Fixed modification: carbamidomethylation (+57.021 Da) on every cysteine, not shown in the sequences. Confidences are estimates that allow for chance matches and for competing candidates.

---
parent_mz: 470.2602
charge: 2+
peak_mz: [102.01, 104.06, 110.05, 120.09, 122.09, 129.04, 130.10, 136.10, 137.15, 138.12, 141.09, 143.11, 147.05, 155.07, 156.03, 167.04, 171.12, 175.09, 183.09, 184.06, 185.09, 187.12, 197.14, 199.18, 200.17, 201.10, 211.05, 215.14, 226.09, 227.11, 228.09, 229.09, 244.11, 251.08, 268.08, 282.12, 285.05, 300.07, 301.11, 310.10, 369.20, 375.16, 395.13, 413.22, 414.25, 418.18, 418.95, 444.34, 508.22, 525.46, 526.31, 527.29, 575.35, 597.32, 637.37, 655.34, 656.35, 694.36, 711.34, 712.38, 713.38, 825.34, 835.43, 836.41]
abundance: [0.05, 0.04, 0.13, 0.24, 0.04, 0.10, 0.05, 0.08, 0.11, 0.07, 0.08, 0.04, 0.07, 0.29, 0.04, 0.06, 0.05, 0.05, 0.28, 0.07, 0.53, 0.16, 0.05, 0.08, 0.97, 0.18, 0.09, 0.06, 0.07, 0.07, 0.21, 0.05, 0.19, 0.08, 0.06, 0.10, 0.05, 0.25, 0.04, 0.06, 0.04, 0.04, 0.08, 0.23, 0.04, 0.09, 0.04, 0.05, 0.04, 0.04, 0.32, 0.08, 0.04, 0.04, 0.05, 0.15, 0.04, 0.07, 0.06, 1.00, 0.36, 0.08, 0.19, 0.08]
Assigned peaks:
y1 185.09
y2 300.07
y3 413.22
y4 526.31
y5 655.34
y6 712.38
b2 228.09
b3 285.05
b5 527.29
y2-H2O 282.12
y3-H2O 395.13
y4-H2O 508.22
y5-H2O 637.37
y6-H2O 694.36
b2-NH3 211.05
b3-NH3 268.08
a2 200.17
y5 M+1 656.35
y6 M+1 713.38
Sequence: NLGELIDR(+10.01) 99%
Mods: a heavy SILAC label on R8 | Elemental formula: C33[13C]6H68N8[15N]4O14 | Theoretical neutral mass: 938.5061 Da | Precursor error: -0.2 ppm | Bond coverage: 6 of 7 | Precursor neutral mass: 938.506 Da | Residues whose order the peaks leave open: N1-L2

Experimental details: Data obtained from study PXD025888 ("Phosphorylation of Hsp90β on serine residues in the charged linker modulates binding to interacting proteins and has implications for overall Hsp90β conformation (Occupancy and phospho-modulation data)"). Sample origin: Homo sapiens. MS used: Orbitrap Fusion. Fragment tolerance: 0.5 m/z.